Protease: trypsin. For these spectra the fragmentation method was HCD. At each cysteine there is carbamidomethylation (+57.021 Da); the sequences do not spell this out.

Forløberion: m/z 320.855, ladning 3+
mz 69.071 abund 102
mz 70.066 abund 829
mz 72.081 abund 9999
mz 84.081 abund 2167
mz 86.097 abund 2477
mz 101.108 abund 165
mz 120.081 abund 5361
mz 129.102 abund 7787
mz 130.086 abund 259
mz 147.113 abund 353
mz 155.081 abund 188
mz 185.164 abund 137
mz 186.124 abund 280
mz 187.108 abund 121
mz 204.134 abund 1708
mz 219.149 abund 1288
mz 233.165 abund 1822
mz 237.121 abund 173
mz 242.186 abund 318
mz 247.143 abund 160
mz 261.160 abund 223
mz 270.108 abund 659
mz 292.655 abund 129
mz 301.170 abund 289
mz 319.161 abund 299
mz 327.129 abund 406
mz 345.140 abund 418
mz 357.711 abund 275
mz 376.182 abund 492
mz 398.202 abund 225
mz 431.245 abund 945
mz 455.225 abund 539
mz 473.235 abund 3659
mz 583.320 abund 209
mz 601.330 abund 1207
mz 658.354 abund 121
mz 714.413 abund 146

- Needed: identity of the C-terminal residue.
  Lysine, i.e. K.

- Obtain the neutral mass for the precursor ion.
  That works out to 959.543 Da: (m/z − 1.00728) × 3.

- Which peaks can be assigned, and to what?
  y1 147.11
y2 204.13
y3 319.16
y4 376.18
y5 473.24
y5²⁺ 237.12
y6 601.33
y6²⁺ 301.17
y7 714.41
y7²⁺ 357.71
y8²⁺ 431.25
b2 247.14
y1-H2O 129.10
y1-NH3 130.09
y2-H2O 186.12
y2-NH3 187.11
y6-NH3²⁺ 292.66
a2 219.15
internal PG 155.08
internal FI-CO 233.17
internal IK 242.19
internal FI 261.16
internal PGN[+0.9840] 270.11
internal PGN[+0.9840]G 327.13
internal KPGN[+0.9840] 398.20
Imm-P 70.07
Imm-V 72.08
Imm-K-NH3 84.08
Imm-L/I 86.10
Imm-K 101.11
Imm-F 120.08

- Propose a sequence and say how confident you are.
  {"VFIKPGN[+0.9840]GK": "almost certain, 99%"}

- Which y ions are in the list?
  y1, y2, y3, y4, y5, y6, y7 and y8.

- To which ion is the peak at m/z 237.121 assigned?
  Ion y5²⁺ is the peak at m/z 237.121: the last 5 residues (PGNGK), charge 2+.

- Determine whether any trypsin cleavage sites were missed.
  No missed sites.

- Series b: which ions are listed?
  b2.